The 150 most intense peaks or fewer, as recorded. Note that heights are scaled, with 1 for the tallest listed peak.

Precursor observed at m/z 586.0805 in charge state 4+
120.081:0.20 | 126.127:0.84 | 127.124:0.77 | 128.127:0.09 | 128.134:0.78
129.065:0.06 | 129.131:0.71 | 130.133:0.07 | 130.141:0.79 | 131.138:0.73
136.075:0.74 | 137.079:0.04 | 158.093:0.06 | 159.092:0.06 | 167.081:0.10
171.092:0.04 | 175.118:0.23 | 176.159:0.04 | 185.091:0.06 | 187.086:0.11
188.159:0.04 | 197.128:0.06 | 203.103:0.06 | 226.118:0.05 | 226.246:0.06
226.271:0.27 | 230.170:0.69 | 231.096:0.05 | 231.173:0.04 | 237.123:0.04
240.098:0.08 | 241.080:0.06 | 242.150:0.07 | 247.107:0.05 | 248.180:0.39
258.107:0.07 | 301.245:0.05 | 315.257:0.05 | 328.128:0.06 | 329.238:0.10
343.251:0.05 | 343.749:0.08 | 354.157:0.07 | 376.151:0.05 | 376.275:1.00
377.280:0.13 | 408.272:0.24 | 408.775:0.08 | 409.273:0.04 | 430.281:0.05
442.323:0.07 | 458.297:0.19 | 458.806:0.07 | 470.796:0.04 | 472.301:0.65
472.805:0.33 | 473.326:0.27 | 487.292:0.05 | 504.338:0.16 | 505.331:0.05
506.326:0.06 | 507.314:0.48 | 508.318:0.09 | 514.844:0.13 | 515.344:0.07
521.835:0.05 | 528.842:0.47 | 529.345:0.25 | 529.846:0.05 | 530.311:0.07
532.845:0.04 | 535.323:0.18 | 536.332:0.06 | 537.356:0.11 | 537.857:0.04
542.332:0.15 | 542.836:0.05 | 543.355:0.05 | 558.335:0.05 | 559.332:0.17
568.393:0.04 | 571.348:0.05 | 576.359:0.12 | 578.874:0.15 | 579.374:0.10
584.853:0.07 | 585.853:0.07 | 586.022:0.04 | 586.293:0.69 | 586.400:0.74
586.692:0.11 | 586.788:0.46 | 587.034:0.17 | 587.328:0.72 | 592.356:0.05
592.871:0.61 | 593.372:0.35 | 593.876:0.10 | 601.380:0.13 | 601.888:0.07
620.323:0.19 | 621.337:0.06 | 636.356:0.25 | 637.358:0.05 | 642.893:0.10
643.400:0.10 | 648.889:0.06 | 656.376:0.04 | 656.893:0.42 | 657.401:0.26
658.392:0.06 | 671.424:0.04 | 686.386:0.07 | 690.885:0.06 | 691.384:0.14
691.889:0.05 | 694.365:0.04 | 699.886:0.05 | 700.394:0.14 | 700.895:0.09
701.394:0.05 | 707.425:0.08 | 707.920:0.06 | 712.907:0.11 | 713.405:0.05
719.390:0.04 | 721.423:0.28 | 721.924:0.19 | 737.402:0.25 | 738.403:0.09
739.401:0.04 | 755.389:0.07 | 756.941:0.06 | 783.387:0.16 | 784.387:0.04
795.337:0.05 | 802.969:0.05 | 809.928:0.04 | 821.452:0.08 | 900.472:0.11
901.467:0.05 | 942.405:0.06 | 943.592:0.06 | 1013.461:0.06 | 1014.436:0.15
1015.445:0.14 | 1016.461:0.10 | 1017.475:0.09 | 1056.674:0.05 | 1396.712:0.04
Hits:
1) [+229.1629]-K[+229.1629]VEQLQQEYTEMK[+229.1629] (confident)
Modifications: a TMT 6/10/11-plex tag on the N-terminus, a TMT 6/10/11-plex tag on K1 and a TMT 6/10/11-plex tag on K13
Chemical formula: C95[13C]12H176N21[15N]3O31S
Bond coverage: 11 of 12
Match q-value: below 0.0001
Species: Homo sapiens
Observed mass: 2340.293 Da
Stretches of unproven order: K1-V2
Explained peaks:
m/z 126.127: reporter
m/z 127.124: reporter
m/z 128.127: reporter
m/z 128.134: reporter
m/z 129.131: reporter
m/z 130.133: reporter
m/z 130.141: reporter
m/z 131.138: reporter
m/z 136.075: immonium Y
m/z 137.079: immonium Y iso1
m/z 203.103: TE-CO internal
m/z 230.170: cleaved tag
m/z 231.096: TE internal
m/z 231.173: cleaved tag iso1
m/z 240.098: EQ-H2O internal
m/z 242.150: QL internal
m/z 258.107: EQ internal
m/z 343.749: b2^2
m/z 376.275: y1
m/z 377.280: y1 iso1
m/z 408.272: b3^2
m/z 408.775: b3^2 iso1
m/z 472.301: b4^2
m/z 472.805: b4^2 iso1
m/z 507.314: y2
m/z 508.318: y2 iso1
m/z 528.842: b5^2
m/z 529.345: b5^2 iso1
m/z 529.846: b5^2 iso2
m/z 592.871: b6^2
m/z 593.372: b6^2 iso1
m/z 593.876: b6^2 iso2
m/z 636.356: y3
m/z 637.358: y3 iso1
m/z 656.893: b7^2
m/z 657.401: b7^2 iso1
m/z 712.907: b8-NH3^2
m/z 713.405: b8-NH3^2 iso1
m/z 719.390: y4-H2O
m/z 721.423: b8^2
m/z 721.924: b8^2 iso1
m/z 737.402: y4
m/z 738.403: y4 iso1
m/z 739.401: y4 iso2
m/z 900.472: y5
m/z 943.592: b4
m/z 1056.674: b5

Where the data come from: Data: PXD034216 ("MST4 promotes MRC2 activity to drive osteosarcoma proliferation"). Taxon: Homo sapiens. The study examines how the kinase MST4 drives osteosarcoma cell proliferation. SaOS-2 osteosarcoma cells overexpressing MST4 were compared with empty-vector control cells (three dish replicates each) by TMT-labelled quantitative proteomics, with follow-up PRM validation and siRNA knockdown of candidate proteins. Experimental condition: strain: SaOS-2; material: osteosarcoma cells; tmt mix: MST4 overexpression and empty vector control, three replicates each. Digestion: trypsin. Instrument used: Orbitrap Fusion. Fragmentation used: HCD.